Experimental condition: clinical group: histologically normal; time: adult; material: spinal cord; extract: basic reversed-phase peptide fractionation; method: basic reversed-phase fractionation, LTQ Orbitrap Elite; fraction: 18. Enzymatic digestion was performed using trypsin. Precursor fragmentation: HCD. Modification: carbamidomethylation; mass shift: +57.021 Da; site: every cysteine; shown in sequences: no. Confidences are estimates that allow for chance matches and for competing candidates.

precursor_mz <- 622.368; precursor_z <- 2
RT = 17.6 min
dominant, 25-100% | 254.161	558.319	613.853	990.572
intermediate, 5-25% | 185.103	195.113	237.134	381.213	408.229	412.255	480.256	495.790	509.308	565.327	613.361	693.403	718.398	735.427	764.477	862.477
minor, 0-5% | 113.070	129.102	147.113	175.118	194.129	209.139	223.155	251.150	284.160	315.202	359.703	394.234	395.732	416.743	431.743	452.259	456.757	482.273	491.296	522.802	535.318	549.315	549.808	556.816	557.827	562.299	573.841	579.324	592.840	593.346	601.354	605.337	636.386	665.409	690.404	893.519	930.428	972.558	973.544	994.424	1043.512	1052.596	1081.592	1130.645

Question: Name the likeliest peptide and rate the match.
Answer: PRPEVRPPPAK (very high, 99%)

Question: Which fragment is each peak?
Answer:
y9: 990.57
b2: 254.16
precursor-NH3²⁺: 613.85
y5: 509.31
b2-NH3: 237.13
y7: 764.48
b6-NH3: 718.40
b6: 735.43
b7-NH3²⁺: 408.23
y4: 412.26
PP internal: 195.11
b4: 480.26
precursor-H2O²⁺: 613.36
y10-NH3²⁺: 565.33
y9²⁺: 495.79
RPEV internal: 482.27
b6-NH3²⁺: 359.70
y10²⁺: 573.84
y9-NH3: 973.54
y1: 147.11
b10²⁺: 549.32
y3: 315.20
y1-H2O: 129.10
b8-NH3²⁺: 456.76
b5: 579.32
y9-H2O: 972.56
a4: 452.26
b5-NH3: 562.30
b7²⁺: 416.74
y6: 665.41
y8: 893.52

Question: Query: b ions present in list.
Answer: b2, b4, b5, b6, b7 and b10.

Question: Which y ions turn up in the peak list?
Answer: y1, y3, y4, y5, y6, y7, y8, y9 and y10.